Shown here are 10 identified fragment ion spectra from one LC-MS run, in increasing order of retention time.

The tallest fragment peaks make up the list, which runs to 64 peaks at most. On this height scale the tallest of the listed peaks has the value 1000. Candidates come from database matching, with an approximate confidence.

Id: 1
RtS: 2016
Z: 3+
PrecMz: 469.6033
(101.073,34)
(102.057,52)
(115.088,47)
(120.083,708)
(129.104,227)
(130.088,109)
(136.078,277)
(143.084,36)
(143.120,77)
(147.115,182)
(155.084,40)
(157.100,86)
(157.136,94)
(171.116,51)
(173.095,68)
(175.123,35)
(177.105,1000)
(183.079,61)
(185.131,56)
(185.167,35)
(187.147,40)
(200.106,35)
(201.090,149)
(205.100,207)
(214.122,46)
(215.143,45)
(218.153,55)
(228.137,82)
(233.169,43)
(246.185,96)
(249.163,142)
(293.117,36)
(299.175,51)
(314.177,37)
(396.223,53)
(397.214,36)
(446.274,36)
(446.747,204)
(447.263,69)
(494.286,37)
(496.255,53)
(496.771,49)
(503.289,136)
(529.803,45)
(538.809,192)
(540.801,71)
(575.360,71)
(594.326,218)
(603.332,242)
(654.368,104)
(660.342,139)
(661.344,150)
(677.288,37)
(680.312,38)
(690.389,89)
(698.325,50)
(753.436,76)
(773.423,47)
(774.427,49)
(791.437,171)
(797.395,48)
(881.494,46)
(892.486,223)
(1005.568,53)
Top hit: VGGLAQQGHLAEVK (confidence 99%)
Bond coverage: 7 of 13
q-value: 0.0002
Identified fragments: {"y1 +K": 147.12, "y2 +V": 246.19, "y7": 753.44, "y8 +Q": 881.49, "y10^2 +AQ": 540.80, "b2 +VG": 157.10, "b3 +G": 214.12, "b7": 654.37, "y1-NH3": 130.09, "y9-NH3^2": 496.77, "a2": 129.10, "imm(Q)": 101.07, "imm(E)": 102.06}
Likely co-fragmented peptide: GFEALTTDKTQAK, charge 3, m/z 470.59; its peaks: b2 205.10, y2 218.15, y4 447.26, y5 575.36, y6 690.39, y7 791.44, y8 892.49, y9 1005.57

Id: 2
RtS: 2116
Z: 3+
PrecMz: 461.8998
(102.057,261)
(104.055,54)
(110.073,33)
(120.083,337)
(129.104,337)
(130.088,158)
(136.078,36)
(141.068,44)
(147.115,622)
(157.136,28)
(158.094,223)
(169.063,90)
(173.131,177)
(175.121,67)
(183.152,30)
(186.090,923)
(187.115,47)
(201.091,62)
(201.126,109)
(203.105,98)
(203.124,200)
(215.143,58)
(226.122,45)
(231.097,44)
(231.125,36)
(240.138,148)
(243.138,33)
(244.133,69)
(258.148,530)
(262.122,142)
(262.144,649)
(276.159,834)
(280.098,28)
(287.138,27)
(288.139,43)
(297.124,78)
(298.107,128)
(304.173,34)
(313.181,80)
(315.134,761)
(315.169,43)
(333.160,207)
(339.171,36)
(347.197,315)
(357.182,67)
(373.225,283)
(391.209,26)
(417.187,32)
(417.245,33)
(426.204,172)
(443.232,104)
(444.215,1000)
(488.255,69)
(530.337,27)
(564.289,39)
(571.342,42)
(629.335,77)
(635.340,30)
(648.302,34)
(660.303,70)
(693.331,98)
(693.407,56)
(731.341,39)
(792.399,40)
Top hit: FGPHTLAGDDPTR (confidence 90%)
Bond coverage: 6 of 12
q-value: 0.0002
Identified fragments: {"y1 +R": 175.12, "y3 +PT": 373.23, "y3^2": 187.12, "y4 +D": 488.26, "y6 +GD": 660.30, "y7 +A": 731.34, "b8^2": 391.21, "y1-NH3": 158.09, "b6-H2O": 635.34, "imm(H)": 110.07, "imm(F)": 120.08}

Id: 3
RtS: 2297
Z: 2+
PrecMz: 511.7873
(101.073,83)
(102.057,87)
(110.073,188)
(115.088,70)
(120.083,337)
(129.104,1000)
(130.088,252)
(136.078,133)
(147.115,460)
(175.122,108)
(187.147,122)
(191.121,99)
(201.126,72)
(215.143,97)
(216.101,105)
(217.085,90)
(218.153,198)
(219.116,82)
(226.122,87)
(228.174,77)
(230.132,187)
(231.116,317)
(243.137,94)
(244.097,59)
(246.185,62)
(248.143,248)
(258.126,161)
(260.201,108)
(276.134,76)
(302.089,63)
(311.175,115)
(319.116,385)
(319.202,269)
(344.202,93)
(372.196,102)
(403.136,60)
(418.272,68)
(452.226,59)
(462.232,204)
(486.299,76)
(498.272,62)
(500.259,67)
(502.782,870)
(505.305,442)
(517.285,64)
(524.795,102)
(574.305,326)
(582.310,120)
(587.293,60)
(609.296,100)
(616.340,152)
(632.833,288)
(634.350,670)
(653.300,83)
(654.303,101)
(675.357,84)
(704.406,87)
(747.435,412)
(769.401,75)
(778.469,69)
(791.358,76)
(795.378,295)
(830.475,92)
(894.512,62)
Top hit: QFIESVTAK (confidence 99%)
Bond coverage: 8 of 8
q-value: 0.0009
Identified fragments: {"y1 +K": 147.12, "y2 +A": 218.15, "y3 +T": 319.20, "y4 +V": 418.27, "y5 +S": 505.31, "y6 +E": 634.35, "y7 +I": 747.44, "y8 +F": 894.51, "y1-H2O": 129.10, "y1-NH3": 130.09, "y2-NH3": 201.13, "y6-H2O": 616.34, "b2-H2O": 258.13, "b3-NH3": 372.20, "b4-H2O": 500.26, "b5-H2O": 587.29, "a1": 101.07, "a2": 248.14, "p-H2O^2": 502.78, "internal IE-CO": 215.14, "internal ES": 217.09, "internal IE": 243.14, "imm(E)": 102.06, "imm(F)": 120.08}

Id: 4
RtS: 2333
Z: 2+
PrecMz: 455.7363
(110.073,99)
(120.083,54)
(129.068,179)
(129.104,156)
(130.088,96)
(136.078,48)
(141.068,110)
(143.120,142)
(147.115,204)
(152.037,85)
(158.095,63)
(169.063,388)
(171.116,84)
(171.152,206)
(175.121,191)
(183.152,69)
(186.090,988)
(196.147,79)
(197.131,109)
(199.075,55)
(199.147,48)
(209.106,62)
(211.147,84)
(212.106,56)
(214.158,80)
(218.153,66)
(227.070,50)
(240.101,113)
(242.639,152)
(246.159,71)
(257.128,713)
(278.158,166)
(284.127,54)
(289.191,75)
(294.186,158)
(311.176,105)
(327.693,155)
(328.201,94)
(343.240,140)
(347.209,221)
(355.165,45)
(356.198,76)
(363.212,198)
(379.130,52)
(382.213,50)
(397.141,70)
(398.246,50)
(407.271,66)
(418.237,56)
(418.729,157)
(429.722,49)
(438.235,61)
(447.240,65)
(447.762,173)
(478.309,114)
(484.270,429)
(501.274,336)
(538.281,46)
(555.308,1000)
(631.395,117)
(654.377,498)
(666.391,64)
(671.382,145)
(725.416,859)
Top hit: EDSTALFK (confidence 90%)
Bond coverage: 5 of 7
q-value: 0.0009
Identified fragments: {"y1 +K": 147.12, "y2 +F": 294.19, "y3 +L": 407.27, "y4 +A": 478.31, "y6 +ST": 666.39, "y1-H2O": 129.10, "y1-NH3": 130.09, "b2-H2O": 227.07, "imm(F)": 120.08}

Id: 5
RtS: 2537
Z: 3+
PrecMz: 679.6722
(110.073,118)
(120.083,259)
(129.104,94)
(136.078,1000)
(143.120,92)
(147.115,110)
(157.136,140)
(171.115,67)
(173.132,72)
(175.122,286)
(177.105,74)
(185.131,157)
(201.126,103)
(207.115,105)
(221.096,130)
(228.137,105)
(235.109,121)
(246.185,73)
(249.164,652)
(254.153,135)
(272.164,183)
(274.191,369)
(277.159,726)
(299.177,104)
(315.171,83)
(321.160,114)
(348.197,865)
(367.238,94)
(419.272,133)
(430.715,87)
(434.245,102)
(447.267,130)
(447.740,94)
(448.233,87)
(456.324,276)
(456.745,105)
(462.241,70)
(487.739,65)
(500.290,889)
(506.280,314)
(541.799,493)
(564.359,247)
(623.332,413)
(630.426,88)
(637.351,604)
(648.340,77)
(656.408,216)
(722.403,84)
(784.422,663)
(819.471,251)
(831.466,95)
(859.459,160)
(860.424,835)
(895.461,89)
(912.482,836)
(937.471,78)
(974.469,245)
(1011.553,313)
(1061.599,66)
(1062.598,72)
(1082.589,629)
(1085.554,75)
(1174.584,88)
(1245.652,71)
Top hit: YGENPHQSASFYAEPIVK (confidence 90%)
Bond coverage: 7 of 17
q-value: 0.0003
Identified fragments: {"y1 +K": 147.12, "y2 +V": 246.19, "y4 +PI": 456.32, "y6 +AE": 656.41, "y7 +Y": 819.47, "y17^2": 937.47, "b2 +YG": 221.10, "y1-H2O": 129.10, "imm(H)": 110.07, "imm(F)": 120.08, "imm(Y)": 136.08}
Likely co-fragmented peptide: IYAVQFHPEVR, charge 2, m/z 679.87; its peaks: y1 175.12, y2 274.19, b2 277.16, b3 348.20, b4 447.27, y4 500.29, y5 637.35, y6 784.42, b7 859.46, y7 912.48, y8 1011.55, y9 1082.59, b9 1085.55, y10 1245.65

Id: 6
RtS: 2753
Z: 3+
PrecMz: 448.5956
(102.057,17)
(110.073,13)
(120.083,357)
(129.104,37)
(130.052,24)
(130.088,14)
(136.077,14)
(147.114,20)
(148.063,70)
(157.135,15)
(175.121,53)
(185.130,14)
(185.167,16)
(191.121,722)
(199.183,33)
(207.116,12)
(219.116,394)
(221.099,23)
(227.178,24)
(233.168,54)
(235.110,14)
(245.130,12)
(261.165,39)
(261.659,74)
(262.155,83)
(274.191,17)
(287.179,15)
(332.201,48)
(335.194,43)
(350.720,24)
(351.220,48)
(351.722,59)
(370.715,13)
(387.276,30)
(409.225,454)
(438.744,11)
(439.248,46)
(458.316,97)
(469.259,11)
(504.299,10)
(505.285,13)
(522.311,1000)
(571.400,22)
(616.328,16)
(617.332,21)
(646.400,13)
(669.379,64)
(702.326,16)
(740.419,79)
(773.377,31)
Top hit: KDITEDAIAIVR (confidence 90%)
Bond coverage: 5 of 11
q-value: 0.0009
Identified fragments: {"y1 +R": 175.12, "y2 +V": 274.19, "y3 +I": 387.28, "y4 +A": 458.32, "y5 +I": 571.40, "b7": 773.38, "imm(E)": 102.06}

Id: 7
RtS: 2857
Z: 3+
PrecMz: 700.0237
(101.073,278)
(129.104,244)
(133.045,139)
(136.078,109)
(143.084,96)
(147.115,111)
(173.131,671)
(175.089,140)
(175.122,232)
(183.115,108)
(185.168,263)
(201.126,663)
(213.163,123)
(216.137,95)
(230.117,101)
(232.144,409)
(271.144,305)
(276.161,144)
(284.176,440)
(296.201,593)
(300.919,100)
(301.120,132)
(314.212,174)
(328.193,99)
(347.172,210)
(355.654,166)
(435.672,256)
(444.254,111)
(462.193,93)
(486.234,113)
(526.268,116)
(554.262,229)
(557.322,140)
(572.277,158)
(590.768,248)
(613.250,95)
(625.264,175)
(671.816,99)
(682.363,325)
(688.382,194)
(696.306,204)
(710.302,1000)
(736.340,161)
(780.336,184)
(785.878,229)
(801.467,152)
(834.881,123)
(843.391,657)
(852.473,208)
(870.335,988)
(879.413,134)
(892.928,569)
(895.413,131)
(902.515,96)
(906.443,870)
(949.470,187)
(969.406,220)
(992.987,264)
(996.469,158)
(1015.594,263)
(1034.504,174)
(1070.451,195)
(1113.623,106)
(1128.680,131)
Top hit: LSIVDVENGHQPLAYDDGR (confidence 99%)
Bond coverage: 14 of 18
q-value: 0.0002
Identified fragments: {"y1 +R": 175.12, "y2 +G": 232.14, "y3 +D": 347.17, "y5 +YD": 625.26, "y6 +A": 696.31, "y8 +PL": 906.44, "y9 +Q": 1034.50, "y12^2 +NGH": 671.82, "y13^2 +E": 736.34, "y14^2 +V": 785.88, "y15^2 +D": 843.39, "y16^2 +V": 892.93, "y17^2 +I": 949.47, "y18^2 +S": 992.99, "b2 +LS": 201.13, "b3 +I": 314.21, "y15-NH3^2": 834.88, "b2-H2O": 183.12, "b3-H2O": 296.20, "a2": 173.13, "internal IV-CO": 185.17, "internal IV": 213.16, "internal ENG": 301.12, "internal IVD": 328.19, "imm(Q)": 101.07, "imm(Y)": 136.08}

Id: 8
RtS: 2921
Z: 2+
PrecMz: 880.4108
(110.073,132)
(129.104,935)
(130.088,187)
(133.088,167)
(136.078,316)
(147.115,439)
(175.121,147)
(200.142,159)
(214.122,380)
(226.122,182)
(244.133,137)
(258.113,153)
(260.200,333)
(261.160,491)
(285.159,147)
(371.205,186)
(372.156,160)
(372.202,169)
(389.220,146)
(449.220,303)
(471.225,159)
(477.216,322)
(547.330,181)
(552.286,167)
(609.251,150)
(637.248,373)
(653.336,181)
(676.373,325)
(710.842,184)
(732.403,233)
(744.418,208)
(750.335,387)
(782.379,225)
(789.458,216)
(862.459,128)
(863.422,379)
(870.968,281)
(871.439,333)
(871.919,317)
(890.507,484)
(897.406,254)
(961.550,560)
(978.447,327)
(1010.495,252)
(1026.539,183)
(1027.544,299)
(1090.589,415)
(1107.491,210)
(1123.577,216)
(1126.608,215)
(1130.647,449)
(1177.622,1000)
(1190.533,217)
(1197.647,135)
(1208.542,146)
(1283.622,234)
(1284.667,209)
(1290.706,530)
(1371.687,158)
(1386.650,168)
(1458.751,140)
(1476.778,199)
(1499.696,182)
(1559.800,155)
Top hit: (-17.03)-QLDHC(+57.02)LLDETYQNK (confidence 99%)
Bond coverage: 11 of 13
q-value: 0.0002
Identified fragments: {"y1 +K": 147.12, "y2 +N": 261.16, "y3 +Q": 389.22, "y4 +Y": 552.29, "y5 +T": 653.34, "y6 +E": 782.38, "y7 +D": 897.41, "y8 +L": 1010.50, "y9 +L": 1123.58, "y10 +C(+57.02)": 1283.62, "y11^2 +H": 710.84, "b4": 477.22, "b5 +C(+57.02)": 637.25, "b6 +L": 750.34, "b7 +L": 863.42, "b8 +D": 978.45, "b9 +E": 1107.49, "b10 +T": 1208.54, "y1-H2O": 129.10, "y1-NH3": 130.09, "y2-NH3": 244.13, "b10-H2O": 1190.53, "a4": 449.22, "a5": 609.25, "imm(H)": 110.07, "imm(Y)": 136.08}
Likely co-fragmented peptide: VNAGELSEATIETATVR, charge 2, m/z 880.97; its peaks: y1 175.12, b2 214.12, b3 285.16, b5 471.23, y5 547.33, y6 676.37, y7 789.46, y8 890.51, y9 961.55, y10 1090.59, y11 1177.62, y12 1290.71, y14 1476.78

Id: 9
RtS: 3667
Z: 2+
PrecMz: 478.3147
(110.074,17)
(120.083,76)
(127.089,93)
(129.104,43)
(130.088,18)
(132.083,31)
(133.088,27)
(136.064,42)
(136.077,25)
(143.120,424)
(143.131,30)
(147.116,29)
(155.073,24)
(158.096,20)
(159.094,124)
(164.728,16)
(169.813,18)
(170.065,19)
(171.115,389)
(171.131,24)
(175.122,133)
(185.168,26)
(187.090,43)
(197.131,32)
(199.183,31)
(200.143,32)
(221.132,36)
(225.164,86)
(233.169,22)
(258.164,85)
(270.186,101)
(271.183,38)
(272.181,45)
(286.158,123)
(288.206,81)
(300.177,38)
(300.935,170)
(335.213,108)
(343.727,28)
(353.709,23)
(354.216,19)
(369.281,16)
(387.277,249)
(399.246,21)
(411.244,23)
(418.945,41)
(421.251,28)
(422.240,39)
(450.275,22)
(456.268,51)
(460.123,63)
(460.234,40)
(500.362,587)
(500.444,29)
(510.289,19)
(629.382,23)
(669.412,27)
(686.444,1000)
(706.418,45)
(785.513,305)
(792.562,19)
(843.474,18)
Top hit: GLVWLVLR (confidence 99%)
Bond coverage: 6 of 7
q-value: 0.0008
Identified fragments: {"y1 +R": 175.12, "y2 +L": 288.21, "y3 +V": 387.28, "y4 +L": 500.36, "y5 +W": 686.44, "y5^2": 343.73, "y6 +V": 785.51, "b2 +GL": 171.12, "b3 +V": 270.19, "b4 +W": 456.27, "y1-NH3": 158.10, "y2-NH3": 271.18, "y5-NH3": 669.41, "y5-NH3^2": 335.21, "a2": 143.12, "internal VW-CO": 258.16, "internal WL-CO": 272.18, "internal VW": 286.16, "internal WL": 300.18, "internal LVW": 399.25, "imm(W)": 159.09}

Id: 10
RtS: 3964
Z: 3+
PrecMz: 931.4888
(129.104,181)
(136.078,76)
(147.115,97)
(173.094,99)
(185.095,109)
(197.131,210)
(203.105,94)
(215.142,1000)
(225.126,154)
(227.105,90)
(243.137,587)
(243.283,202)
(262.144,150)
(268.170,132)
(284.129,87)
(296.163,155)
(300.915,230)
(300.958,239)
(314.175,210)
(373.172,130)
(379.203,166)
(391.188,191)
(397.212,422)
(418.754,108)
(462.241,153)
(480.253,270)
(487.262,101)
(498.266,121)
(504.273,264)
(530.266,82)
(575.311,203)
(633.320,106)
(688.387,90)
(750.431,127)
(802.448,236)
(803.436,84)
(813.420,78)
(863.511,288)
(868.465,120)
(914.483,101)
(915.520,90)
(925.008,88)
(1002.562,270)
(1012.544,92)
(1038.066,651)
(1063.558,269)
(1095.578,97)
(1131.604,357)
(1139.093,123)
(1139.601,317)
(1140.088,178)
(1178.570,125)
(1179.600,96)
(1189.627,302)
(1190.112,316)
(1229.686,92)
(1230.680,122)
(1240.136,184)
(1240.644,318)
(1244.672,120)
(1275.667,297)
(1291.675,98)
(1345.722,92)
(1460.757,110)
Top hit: ELATTSDPEIFKDTLESLNLAIEDK (confidence 99%)
Bond coverage: 21 of 24
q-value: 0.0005
Identified fragments: {"y1 +K": 147.12, "y2 +D": 262.14, "y3 +E": 391.19, "y4 +I": 504.27, "y5 +A": 575.31, "y6 +L": 688.39, "y7 +N": 802.45, "y8 +L": 915.52, "y9 +S": 1002.56, "y10 +E": 1131.60, "y11 +L": 1244.67, "y12 +T": 1345.72, "y13 +D": 1460.76, "y15^2 +FK": 868.47, "y16^2 +I": 925.01, "y18^2 +PE": 1038.07, "y19^2 +D": 1095.58, "y20^2 +S": 1139.09, "y21^2 +T": 1189.63, "y22^2 +T": 1240.14, "y23^2 +A": 1275.67, "b2 +EL": 243.14, "b3 +A": 314.18, "y1-H2O": 129.10, "y3-H2O": 373.17, "b2-H2O": 225.13, "b3-H2O": 296.16, "b4-H2O": 397.21, "b5-H2O": 498.27, "a2": 215.14, "internal AT": 173.09, "internal TT-H2O": 185.10, "internal TT": 203.11, "internal PE": 227.11, "internal PEIF": 487.26, "y20^2+i": 1139.60, "y22^2+i": 1240.64}

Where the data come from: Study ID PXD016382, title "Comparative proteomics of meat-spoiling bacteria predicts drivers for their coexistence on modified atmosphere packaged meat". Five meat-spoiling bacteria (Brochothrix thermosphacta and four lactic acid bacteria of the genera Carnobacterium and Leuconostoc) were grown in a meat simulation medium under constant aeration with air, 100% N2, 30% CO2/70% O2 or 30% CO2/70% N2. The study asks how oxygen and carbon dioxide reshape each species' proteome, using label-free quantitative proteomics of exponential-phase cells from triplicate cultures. Sample details: material: bacterial cells; medium: meat simulation medium; time: exponential growth phase. Protease: trypsin. For these measurements the instrument was Q Exactive HF-X and fragmentation was done by HCD.